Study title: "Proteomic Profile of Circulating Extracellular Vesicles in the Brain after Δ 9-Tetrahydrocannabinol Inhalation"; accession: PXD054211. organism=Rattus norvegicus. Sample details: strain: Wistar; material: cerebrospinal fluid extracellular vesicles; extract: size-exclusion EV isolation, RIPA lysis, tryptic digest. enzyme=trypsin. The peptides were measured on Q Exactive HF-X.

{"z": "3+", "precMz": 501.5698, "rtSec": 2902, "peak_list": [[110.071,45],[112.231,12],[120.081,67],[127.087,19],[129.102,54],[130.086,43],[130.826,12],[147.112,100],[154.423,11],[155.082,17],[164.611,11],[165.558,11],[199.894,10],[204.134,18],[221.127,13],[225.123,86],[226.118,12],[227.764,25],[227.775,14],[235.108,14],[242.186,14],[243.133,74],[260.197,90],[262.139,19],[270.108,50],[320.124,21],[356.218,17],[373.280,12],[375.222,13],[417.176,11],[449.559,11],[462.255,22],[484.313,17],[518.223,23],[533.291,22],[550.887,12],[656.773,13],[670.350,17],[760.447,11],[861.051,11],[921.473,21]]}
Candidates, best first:
* PGDFTPAM(ox)HASLDK: fair, 80%
* PGDFTP(ox)AMHASLDK: speculative, 20%
Measured neutral mass: 1501.688 Da
Peak assignments (first sequence): y(1) = 147.112; Imm-F = 120.081; y(1)-H2O = 129.102; b(3) = 270.108; Imm-H = 110.071; y(1)-NH3 = 130.086; b(5) = 518.223; y(4) = 462.255; y(5) = 533.291; y(9)-CH4SO = 921.473; internal GDF = 320.124; a(2) = 127.087; y(2) = 262.139; b(2) = 155.082; y(6) = 670.350; y(3) = 375.222; b(4) = 417.176